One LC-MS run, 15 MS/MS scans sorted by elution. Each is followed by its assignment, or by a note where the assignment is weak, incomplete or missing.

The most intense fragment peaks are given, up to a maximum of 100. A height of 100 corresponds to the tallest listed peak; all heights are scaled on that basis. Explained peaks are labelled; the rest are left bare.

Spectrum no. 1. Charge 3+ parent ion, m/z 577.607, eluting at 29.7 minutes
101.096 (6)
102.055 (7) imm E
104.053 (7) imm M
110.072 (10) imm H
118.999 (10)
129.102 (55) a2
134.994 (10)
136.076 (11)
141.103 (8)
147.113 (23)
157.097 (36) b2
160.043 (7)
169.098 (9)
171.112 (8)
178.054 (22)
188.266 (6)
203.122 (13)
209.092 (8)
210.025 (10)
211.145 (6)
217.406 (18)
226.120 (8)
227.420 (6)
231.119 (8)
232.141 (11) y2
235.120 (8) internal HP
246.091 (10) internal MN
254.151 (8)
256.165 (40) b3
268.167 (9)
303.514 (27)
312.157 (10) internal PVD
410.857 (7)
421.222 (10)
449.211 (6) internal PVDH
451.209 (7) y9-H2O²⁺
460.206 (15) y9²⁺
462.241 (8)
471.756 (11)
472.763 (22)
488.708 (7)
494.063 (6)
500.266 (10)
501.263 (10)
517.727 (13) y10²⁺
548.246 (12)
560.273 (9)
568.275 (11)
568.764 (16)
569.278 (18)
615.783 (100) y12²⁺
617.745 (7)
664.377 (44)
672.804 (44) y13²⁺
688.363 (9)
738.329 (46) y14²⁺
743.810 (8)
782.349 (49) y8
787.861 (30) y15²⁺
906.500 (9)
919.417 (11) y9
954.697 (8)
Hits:
1) GVVMNPVDHPH(+15.99)GGGEGR (30%)
2) GVVMNPVDHP(+15.99)HGGGEGR (20%)
3) something else (50%)
These differ only in where the modification sits.

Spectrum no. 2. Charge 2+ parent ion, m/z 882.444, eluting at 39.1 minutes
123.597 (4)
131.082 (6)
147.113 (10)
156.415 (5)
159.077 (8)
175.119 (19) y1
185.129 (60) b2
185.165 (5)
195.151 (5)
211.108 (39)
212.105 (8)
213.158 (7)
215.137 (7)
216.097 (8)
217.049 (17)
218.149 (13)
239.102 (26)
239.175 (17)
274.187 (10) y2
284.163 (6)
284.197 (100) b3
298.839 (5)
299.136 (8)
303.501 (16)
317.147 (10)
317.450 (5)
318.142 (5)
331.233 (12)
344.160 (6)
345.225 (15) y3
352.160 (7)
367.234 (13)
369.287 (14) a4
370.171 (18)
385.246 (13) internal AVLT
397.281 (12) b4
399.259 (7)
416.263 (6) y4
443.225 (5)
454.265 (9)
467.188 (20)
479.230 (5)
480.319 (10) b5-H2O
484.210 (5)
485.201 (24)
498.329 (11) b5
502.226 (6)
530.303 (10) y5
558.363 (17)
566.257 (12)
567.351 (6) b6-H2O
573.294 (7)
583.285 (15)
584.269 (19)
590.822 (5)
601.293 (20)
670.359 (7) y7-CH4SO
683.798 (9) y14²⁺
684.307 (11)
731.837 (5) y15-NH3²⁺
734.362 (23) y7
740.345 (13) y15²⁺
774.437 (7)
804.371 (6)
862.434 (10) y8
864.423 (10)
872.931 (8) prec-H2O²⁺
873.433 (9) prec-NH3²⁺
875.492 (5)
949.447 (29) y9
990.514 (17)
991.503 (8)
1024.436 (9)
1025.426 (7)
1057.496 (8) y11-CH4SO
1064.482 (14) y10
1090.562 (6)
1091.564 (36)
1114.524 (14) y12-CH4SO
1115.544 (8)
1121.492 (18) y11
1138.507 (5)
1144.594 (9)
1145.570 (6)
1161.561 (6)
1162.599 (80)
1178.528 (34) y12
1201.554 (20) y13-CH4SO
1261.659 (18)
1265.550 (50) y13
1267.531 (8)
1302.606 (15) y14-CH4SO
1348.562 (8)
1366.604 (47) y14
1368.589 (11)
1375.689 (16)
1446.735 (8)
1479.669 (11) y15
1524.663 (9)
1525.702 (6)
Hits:
1) IAVLTSGGDSQGM(+15.99)NAAVR via the M+1 peak (99%)

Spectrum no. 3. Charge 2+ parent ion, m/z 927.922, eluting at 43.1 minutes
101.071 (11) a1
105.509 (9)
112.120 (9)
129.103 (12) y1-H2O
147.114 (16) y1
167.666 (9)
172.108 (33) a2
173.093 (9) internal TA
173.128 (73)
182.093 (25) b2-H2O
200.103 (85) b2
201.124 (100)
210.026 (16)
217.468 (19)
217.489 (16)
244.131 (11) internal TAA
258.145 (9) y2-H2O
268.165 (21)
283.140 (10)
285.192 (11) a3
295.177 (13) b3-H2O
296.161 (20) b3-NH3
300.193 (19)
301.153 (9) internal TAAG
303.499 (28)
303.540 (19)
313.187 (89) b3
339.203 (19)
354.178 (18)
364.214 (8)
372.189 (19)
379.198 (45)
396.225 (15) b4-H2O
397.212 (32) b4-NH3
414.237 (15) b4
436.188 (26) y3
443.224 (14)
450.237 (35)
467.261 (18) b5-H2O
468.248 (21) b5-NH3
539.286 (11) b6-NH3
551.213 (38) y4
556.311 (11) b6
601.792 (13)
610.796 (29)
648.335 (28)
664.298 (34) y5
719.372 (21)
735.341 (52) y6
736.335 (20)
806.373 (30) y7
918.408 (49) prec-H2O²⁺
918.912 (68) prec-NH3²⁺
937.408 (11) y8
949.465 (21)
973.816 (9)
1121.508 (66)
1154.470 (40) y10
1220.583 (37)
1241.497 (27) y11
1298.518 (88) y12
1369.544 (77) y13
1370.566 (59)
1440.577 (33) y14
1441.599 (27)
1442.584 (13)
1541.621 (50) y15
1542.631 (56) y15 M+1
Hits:
1) QAITAAGSGC(+57.02)MAALDC(+57.02)EK via the M+1 peak (99%)

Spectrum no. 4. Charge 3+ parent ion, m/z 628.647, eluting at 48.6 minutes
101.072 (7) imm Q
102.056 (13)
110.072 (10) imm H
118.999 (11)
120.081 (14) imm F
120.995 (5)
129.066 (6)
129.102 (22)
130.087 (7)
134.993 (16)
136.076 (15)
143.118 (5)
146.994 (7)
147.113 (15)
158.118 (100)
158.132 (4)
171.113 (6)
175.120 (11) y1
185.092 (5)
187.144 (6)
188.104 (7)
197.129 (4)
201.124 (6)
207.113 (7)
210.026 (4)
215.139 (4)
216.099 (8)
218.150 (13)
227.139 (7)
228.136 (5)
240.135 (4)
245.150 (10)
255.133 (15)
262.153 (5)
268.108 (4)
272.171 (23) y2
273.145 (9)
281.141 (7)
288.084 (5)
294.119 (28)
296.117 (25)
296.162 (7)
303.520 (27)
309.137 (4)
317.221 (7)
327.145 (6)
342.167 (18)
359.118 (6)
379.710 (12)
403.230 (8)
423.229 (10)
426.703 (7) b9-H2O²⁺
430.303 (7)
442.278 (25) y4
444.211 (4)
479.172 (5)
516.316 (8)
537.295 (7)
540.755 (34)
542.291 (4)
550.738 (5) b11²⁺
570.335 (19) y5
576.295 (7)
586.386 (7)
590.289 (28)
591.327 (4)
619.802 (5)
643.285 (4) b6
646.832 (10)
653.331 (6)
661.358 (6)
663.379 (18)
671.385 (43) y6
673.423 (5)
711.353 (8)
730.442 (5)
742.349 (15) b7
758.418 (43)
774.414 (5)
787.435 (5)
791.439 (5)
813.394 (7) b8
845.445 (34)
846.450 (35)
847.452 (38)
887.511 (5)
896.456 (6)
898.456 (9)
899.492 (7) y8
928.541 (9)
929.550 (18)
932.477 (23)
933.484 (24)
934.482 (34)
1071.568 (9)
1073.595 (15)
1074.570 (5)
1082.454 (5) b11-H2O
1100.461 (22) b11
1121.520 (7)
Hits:
1) (+42.01)-TFHTGGVAGDDITQGLPR (50%)
2) something else (50%)

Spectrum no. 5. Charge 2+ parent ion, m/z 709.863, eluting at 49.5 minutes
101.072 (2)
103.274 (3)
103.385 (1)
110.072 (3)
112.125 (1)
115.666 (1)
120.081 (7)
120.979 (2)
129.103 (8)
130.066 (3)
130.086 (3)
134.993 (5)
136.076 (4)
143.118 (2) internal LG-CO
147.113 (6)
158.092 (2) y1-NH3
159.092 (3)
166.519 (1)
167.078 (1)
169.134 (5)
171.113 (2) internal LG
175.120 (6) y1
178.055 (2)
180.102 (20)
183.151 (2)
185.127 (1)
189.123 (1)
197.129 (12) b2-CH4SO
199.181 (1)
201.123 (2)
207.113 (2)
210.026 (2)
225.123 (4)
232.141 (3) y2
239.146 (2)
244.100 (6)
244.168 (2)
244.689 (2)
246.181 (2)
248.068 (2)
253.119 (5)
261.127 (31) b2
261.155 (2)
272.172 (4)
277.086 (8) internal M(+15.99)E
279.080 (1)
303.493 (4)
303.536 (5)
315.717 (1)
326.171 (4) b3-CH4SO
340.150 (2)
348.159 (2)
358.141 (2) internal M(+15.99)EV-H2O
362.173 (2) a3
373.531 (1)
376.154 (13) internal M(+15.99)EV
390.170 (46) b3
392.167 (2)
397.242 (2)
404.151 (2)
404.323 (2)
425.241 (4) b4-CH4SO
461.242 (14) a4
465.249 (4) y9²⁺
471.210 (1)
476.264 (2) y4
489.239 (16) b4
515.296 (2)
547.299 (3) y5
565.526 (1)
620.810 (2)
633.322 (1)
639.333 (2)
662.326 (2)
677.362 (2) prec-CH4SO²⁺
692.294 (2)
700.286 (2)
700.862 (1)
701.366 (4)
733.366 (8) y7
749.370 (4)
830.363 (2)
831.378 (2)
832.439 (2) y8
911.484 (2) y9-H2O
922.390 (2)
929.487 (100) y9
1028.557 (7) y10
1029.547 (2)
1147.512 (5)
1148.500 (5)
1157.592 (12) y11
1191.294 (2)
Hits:
1) IM(+15.99)EVPVGEAMLGR via the M+1 peak (99%)

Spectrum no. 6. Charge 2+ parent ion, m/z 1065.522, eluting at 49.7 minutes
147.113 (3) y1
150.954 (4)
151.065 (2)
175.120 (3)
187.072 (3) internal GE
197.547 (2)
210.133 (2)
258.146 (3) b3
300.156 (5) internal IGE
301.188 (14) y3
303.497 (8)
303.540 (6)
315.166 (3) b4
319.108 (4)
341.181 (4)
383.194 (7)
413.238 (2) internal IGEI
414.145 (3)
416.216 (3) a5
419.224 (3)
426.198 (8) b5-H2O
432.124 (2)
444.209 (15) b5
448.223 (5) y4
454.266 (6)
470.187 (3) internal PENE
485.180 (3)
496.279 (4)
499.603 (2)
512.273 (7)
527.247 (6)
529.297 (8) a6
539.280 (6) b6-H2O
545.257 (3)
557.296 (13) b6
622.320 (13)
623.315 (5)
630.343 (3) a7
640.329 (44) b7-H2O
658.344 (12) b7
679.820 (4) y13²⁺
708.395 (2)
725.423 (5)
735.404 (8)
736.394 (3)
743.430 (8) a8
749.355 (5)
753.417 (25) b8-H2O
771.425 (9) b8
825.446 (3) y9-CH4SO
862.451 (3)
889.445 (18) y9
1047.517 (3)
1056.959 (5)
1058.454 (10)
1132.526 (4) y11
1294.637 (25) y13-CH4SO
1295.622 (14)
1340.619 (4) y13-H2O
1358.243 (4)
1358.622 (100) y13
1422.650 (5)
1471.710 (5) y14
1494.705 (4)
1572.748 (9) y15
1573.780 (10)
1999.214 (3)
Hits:
1) SGIGEITIPENEPGSSIM(+15.99)PGK via the M+1 peak (95%)

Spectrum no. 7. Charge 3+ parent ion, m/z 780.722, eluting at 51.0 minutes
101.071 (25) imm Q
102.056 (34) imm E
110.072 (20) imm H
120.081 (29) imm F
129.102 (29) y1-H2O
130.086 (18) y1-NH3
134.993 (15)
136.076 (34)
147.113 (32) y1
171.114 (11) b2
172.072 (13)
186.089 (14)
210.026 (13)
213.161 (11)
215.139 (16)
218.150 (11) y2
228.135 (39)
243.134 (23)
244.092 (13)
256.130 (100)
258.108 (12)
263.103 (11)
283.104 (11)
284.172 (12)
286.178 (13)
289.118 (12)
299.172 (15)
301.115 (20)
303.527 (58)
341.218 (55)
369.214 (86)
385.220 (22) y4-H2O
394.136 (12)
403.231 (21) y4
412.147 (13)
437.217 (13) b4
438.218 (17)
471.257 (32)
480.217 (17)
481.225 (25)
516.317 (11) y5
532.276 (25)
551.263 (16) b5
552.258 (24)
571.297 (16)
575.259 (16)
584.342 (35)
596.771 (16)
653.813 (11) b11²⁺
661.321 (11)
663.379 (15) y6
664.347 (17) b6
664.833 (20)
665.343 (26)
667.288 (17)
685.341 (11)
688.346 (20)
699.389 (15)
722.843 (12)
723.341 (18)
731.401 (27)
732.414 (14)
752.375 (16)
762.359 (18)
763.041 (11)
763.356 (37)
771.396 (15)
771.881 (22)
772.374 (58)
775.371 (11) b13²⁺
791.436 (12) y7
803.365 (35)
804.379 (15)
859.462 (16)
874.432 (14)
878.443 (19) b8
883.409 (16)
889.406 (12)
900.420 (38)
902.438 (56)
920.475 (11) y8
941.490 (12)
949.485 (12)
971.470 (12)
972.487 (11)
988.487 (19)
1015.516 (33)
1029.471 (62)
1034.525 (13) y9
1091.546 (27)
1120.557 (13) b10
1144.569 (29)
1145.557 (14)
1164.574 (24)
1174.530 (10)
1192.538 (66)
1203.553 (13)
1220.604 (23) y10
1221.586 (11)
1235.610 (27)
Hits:
1) LGEHNIDVLEWNEQFINAAK (40%)
2) something else (60%)

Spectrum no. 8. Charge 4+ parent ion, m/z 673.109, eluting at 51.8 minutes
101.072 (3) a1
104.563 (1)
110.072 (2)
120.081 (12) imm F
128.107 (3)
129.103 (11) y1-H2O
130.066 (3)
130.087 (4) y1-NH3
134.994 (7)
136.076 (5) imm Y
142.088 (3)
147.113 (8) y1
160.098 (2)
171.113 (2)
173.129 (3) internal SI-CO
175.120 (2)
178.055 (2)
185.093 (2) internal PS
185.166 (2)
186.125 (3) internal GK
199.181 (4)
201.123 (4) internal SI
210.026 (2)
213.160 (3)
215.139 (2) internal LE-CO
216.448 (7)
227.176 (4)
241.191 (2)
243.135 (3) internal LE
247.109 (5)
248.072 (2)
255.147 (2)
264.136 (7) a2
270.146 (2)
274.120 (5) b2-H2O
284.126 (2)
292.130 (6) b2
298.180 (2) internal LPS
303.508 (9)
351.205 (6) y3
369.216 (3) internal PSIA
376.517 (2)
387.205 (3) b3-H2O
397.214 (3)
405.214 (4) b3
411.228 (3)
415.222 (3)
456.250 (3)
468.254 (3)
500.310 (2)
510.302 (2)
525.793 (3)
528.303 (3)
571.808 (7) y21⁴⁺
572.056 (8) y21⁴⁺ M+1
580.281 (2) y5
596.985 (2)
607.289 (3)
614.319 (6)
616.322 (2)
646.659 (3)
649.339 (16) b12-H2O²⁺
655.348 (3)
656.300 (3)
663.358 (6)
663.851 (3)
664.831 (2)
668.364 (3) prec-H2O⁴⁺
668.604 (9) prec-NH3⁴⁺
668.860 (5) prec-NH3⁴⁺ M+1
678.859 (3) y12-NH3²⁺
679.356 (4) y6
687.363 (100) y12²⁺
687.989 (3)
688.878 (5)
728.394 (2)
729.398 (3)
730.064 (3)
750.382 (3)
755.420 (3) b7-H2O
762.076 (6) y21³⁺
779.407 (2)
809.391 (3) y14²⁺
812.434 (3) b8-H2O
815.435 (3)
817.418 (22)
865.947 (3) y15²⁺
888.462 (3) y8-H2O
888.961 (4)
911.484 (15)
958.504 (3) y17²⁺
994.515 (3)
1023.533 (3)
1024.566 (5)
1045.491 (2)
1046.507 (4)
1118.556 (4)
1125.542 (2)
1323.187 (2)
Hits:
1) QYLPSIAGKLEDPRVDVQVNDGFK via the M+1 peak (90%)

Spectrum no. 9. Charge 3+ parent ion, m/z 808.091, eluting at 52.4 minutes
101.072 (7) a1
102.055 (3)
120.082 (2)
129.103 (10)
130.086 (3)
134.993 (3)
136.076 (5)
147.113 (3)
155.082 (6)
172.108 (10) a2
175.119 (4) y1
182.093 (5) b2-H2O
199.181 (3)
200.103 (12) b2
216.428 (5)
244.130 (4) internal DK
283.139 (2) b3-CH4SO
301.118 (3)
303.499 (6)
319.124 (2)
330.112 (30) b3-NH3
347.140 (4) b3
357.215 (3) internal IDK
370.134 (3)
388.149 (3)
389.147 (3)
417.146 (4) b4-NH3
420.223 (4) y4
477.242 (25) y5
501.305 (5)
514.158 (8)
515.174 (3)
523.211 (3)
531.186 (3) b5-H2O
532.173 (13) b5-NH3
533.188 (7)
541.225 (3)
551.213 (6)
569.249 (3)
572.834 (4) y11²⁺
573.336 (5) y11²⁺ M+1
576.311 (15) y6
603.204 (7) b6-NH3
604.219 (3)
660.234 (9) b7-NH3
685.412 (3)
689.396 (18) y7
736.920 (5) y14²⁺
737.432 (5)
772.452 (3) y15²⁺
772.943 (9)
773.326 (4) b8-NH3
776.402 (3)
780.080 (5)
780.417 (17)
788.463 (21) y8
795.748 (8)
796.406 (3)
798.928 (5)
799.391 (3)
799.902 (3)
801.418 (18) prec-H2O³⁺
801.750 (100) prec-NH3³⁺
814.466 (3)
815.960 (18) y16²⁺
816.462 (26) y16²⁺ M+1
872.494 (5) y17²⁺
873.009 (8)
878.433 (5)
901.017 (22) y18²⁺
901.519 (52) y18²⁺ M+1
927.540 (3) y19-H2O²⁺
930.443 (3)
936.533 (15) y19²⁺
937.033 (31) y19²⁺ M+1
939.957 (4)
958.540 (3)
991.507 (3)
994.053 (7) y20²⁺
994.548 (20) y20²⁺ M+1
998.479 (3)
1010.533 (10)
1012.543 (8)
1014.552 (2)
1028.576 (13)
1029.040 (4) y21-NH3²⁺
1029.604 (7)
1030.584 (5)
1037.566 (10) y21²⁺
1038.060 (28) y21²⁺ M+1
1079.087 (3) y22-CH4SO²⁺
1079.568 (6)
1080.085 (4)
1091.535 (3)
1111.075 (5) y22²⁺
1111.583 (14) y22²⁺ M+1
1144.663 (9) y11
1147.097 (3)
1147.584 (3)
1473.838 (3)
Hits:
1) QAM(+15.99)SDAGLSASQIDKIVLVGGSTR via the M+2 peak (99%)

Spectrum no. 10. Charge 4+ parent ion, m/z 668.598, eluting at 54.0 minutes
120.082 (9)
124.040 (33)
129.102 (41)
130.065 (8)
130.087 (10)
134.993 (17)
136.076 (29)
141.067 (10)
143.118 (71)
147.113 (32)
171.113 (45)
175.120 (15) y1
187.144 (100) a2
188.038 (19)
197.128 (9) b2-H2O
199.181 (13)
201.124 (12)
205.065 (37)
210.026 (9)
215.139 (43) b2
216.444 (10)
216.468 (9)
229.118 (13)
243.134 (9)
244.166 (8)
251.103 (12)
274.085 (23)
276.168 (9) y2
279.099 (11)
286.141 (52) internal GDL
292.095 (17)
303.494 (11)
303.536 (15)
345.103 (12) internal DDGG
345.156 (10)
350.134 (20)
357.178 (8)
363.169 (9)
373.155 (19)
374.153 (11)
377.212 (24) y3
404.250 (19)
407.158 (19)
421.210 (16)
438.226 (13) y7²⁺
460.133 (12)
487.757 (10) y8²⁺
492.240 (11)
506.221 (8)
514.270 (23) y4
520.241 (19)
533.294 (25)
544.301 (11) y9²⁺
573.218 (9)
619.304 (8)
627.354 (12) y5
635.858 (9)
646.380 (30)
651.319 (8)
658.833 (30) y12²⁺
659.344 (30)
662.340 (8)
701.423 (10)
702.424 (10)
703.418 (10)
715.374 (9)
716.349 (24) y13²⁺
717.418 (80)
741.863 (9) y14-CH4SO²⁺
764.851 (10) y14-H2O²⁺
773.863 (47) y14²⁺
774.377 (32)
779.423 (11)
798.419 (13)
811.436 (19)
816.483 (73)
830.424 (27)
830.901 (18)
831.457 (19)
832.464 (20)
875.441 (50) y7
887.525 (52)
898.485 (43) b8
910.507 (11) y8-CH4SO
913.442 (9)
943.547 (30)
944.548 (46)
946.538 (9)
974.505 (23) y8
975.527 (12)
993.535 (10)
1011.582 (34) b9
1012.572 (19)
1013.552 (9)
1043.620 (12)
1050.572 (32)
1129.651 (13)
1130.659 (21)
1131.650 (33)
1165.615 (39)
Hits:
1) TLETKPDLIIDDGGDLVTM(+15.99)LHTTR via the M+1 peak (99%)

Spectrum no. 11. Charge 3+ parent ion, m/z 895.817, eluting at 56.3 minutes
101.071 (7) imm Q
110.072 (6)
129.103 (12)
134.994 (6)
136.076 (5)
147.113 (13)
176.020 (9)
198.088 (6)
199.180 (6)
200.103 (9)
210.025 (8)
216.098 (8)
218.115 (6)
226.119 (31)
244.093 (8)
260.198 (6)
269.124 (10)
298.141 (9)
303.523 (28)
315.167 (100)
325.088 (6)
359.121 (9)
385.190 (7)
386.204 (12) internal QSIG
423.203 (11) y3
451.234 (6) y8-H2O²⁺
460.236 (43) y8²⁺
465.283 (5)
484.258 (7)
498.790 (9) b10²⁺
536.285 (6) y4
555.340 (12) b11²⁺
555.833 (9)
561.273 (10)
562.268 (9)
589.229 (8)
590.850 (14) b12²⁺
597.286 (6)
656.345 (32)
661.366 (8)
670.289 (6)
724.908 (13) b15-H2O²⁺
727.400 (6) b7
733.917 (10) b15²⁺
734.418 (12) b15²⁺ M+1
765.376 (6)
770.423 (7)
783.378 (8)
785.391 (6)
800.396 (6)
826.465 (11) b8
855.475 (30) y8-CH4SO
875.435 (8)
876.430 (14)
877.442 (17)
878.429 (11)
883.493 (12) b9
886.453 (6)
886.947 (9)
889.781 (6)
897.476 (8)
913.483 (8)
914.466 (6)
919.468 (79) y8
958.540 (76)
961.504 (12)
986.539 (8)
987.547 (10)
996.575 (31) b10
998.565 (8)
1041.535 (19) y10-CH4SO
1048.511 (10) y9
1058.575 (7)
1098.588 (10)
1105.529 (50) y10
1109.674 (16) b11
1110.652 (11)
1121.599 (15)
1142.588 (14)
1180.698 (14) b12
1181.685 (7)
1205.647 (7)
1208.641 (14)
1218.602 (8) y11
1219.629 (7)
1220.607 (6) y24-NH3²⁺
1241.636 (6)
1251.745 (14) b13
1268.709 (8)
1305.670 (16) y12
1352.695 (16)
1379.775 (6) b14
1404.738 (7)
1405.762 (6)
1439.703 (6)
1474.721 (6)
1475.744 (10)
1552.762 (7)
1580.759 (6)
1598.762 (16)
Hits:
1) KVEIGEAVGIIAAQSIGEPGTQLTM(+15.99)R via the M+1 peak (98%)

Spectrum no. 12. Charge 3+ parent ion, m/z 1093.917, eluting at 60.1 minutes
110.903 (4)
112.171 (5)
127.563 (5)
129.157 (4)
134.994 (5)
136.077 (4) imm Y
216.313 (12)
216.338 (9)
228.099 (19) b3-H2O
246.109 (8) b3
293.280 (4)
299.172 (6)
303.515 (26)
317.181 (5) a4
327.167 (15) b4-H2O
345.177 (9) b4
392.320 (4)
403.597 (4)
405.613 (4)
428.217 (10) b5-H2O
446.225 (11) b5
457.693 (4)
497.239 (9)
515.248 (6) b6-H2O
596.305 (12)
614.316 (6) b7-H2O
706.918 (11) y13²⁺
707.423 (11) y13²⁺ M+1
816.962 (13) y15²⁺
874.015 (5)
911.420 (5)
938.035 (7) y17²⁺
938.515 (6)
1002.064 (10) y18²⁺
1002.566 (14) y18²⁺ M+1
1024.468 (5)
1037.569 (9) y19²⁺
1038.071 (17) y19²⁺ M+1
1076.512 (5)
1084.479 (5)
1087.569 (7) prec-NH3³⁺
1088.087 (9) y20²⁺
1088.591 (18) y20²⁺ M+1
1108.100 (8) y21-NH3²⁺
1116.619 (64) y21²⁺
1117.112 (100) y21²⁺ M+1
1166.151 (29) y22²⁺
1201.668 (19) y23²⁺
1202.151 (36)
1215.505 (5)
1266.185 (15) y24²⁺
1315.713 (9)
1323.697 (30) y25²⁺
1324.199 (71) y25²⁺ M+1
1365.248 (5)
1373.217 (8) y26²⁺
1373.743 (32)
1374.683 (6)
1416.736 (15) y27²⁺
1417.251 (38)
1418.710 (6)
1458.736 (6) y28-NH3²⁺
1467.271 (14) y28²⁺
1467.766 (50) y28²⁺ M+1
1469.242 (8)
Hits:
1) GSTVTSVDEAVGTAQELGYPVLVRPSYVLGGR via the M+2 peak (90%)

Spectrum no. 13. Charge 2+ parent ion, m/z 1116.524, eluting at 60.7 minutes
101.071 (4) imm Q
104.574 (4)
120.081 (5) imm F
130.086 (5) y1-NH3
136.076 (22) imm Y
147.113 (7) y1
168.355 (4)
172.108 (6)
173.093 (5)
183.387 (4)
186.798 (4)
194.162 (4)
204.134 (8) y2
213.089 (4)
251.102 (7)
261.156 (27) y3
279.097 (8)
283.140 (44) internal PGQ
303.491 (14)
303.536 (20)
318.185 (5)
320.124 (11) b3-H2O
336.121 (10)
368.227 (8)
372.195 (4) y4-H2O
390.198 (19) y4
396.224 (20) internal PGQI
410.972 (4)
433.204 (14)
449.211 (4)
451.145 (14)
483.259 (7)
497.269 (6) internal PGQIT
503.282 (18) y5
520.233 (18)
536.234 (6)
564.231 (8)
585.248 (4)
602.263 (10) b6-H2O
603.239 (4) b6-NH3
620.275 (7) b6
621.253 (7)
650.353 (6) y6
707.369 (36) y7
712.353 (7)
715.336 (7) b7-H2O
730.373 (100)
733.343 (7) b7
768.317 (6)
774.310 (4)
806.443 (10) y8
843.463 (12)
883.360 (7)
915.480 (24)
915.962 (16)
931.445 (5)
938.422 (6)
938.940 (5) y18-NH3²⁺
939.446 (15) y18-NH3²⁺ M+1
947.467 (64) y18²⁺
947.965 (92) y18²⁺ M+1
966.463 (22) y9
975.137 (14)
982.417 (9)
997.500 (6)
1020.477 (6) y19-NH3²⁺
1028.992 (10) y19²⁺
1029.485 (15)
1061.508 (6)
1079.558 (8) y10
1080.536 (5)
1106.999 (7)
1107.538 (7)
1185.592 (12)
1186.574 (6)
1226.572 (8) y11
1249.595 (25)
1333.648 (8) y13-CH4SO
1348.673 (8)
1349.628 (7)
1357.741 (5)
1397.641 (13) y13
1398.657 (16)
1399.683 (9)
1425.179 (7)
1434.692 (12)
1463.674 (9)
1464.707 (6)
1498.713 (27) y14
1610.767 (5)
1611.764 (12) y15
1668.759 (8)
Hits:
1) SSYPGQITGNM(+15.99)IC(+57.02)VGFLEGGK via the M+1 peak (85%)
2) something else (15%)

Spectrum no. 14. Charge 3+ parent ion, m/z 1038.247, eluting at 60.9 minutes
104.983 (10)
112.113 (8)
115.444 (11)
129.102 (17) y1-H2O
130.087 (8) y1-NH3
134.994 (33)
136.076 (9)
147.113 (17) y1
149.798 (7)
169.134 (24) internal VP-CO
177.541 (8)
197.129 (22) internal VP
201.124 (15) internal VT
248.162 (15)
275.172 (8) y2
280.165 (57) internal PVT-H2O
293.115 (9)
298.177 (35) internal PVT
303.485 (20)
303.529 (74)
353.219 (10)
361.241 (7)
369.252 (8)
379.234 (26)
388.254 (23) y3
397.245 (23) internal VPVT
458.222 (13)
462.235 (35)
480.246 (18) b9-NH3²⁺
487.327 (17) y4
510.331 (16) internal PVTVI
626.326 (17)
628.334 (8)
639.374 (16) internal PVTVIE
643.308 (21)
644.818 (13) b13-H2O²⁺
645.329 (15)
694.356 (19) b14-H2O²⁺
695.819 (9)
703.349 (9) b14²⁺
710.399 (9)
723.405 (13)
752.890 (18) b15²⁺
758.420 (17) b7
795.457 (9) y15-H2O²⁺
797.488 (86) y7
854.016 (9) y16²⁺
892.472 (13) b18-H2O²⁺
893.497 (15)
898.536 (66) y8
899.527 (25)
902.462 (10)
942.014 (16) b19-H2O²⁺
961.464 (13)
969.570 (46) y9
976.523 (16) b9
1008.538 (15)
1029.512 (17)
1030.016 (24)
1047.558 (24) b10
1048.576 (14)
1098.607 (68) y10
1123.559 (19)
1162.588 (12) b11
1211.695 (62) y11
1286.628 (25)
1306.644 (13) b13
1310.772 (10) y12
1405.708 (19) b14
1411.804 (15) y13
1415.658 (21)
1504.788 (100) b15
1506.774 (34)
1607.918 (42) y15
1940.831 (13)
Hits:
1) KLGMTQVFAADGSVVPVTVIEATPNVVLQK via the M+1 peak (99%)

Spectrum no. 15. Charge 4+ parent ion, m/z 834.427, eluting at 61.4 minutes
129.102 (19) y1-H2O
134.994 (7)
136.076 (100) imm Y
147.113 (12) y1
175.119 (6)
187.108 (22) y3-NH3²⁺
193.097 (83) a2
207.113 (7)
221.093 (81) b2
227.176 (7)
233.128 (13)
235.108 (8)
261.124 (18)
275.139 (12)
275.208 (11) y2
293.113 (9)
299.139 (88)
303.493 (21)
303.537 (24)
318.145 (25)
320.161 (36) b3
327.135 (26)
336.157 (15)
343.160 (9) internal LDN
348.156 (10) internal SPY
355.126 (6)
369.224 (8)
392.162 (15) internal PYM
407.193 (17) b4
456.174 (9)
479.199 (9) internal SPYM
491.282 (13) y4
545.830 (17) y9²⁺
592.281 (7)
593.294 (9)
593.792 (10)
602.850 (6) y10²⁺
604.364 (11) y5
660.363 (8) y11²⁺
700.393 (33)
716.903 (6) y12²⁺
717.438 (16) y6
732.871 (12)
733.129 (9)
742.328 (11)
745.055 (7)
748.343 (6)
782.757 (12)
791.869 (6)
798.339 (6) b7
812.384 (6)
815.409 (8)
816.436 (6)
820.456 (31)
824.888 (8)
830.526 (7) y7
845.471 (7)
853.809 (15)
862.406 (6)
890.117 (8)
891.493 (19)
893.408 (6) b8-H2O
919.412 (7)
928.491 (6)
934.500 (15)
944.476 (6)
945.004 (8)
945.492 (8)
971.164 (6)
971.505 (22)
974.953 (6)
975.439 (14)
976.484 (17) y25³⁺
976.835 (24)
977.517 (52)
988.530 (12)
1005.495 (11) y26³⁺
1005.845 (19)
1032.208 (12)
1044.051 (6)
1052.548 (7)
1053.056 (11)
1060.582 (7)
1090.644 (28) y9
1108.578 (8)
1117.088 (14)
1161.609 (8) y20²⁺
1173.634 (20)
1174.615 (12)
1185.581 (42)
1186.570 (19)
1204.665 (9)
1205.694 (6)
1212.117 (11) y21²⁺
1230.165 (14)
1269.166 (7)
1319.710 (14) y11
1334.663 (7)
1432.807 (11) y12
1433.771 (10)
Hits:
1) GYVSPYMITDTDKMEAVLDNPYILITDKK via the M+1 peak (99%)

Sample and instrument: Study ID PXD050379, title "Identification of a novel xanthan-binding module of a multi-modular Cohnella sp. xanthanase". The sample under study is from Cohnella sp. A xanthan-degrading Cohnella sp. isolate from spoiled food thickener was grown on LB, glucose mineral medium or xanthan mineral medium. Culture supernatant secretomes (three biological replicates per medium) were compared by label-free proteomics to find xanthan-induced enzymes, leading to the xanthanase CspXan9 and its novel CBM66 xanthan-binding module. Experimental condition: strain: 56 VKM B-36720; genome: JAZDQE000000000; material: culture supernatant (secretome); extract: in-gel tryptic digest. Peptides were generated by digestion with trypsin. The measurements used Q Exactive HF as the mass spectrometer and HCD for fragmentation.